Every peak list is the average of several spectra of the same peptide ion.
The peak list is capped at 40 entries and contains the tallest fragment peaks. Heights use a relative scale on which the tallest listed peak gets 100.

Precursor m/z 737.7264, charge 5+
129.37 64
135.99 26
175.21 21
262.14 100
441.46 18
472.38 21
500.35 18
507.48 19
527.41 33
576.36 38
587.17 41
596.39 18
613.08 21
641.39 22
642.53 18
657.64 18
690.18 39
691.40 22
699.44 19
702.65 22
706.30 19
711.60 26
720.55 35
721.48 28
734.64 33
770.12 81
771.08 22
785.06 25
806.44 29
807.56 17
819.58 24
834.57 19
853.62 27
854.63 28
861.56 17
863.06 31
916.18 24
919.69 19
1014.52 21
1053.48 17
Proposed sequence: HAREEEEGDGNGGTESSLYKPLNAEAHDDGAADSR
Estimated confidence: 90%
Bonds covered: 14 of 34; Residues whose order the peaks leave open: H1-E7, G8-D9, G10-N11, G13-T14, S16-K20, P21-E25, G30-D33
Interpreted peaks:
- y1, 175.21
- y2, 262.14
- y6, 576.36
- y7, 691.40
- y8, 806.44
- y9++, 472.38
- y10, 1014.52
- y15++, 770.12
- b7++, 441.46
- b9, 1053.48
- b9++, 527.41
- b11++, 613.08
- b12++, 641.39
- b14++, 720.55
- b15++, 785.06
- b17-H2O++, 863.06
- b18-H2O++, 919.69
- y8 isotope, 807.56

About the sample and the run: The sample analysed here came from Zea mays. MS2 fragmentation method: HCD. MS2 resolution: low (0.5 m/z tolerance).